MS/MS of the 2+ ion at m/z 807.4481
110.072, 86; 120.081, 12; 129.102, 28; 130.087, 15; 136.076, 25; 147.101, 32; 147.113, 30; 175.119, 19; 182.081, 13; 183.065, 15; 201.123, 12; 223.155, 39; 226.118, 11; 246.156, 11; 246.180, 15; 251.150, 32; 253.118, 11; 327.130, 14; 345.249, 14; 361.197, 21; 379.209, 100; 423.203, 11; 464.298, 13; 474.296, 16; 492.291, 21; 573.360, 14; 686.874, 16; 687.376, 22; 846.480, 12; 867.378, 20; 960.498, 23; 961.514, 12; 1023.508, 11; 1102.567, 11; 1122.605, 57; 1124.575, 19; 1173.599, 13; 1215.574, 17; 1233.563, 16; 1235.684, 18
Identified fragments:
147.11  y1 +K
246.18  y2 +V
345.25  y3 +V
474.30  y4 +E
573.36  y5 +V
1122.61  y10
1235.68  y11 +I
686.87  y12²⁺ +H
379.21  b3 +LQH
492.29  b4 +I
129.10  y1-H2O
130.09  y1-NH3
361.20  b3-H2O
464.30  a4
201.12  internal TV
223.16  internal HI-CO
251.15  internal HI
110.07  immonium H
120.08  immonium F
687.38  y12²⁺ M+1
Best match: LQHIFETATVEVVK (0.99)
PTMs: none | Chemical formula: C74H120N18O22 | Calculated monoisotopic mass: 1612.8825 Da | Cleavages seen: 8 of 13 | Protein's organism: Chlamydomonas reinhardtii | Measured neutral mass: 1612.882 Da

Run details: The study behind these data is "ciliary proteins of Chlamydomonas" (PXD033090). Sampled organism(s): Chlamydomonas reinhardtii. The sample: strain: 21gr (CC-1690, mt+); genotype: wild type; material: cilia. The proteins underwent trypsin digestion. Instrument = Q Exactive HF; fragmentation = HCD.